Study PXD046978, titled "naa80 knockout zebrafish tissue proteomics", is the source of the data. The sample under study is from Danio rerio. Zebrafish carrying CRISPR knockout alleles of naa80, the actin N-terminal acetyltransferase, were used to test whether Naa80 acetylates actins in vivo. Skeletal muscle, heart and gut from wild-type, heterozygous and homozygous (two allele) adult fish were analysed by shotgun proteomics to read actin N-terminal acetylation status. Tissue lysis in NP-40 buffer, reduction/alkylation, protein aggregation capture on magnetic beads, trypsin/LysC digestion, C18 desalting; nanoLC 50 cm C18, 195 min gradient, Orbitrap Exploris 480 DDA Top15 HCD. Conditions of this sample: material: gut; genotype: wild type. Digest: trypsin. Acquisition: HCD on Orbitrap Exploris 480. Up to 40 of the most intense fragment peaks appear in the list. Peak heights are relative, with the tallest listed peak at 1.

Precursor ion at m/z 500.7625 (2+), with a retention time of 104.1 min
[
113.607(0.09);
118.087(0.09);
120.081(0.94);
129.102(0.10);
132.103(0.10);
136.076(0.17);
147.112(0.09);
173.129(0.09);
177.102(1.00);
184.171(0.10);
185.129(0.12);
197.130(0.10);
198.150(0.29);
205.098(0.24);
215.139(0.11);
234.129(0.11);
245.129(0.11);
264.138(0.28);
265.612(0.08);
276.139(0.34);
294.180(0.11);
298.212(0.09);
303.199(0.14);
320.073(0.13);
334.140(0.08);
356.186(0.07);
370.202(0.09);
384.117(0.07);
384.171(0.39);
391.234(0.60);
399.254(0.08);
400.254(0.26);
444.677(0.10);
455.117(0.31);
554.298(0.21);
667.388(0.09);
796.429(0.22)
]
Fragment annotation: 147.112 [y(1)], 294.180 [y(2)], 391.234 [y(3)], 554.298 [y(4)], 667.388 [y(5)], 796.429 [y(6)], 205.098 [b(2)], 334.140 [b(3)], 129.102 [y(1)-H2O], 177.102 [a(2)], 245.129 [int PF], 120.081 [F immonium], 136.076 [Y immonium]
Potential peptides:
1. GFEIYPFK (prob. 99%)
Molecular formula: C51H69N9O12 | Calculated monoisotopic mass: 999.5066 Da | Error: +3.9 ppm | Share of listed intensity explained: 52% | Backbone bonds with an ion: 6 of 7 | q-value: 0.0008 | Protein match: Cyanocobalamin reductase / alkylcobalamin dealkylase (mmachc, Q5RFU5) | Species: Danio rerio | Precursor neutral mass: 999.510 Da